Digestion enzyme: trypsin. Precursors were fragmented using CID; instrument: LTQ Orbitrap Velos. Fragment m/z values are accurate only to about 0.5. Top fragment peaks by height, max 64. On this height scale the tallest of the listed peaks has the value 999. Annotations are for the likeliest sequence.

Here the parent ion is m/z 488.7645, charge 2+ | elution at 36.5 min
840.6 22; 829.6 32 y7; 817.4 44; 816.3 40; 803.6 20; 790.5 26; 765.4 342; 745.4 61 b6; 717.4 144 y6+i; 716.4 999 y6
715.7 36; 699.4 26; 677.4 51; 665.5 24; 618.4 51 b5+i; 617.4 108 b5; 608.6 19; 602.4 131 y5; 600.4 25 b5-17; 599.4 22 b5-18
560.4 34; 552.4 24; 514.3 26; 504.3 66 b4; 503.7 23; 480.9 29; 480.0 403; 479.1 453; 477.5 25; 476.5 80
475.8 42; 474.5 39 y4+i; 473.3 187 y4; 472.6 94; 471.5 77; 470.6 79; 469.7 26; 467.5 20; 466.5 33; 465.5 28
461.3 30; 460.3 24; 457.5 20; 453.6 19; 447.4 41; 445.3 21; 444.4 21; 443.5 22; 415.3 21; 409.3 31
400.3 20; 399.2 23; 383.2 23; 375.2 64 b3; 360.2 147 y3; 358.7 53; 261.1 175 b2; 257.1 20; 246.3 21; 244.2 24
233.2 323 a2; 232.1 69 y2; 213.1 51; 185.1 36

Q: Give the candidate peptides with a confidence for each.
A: FINELQGR - confident

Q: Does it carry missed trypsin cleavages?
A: No.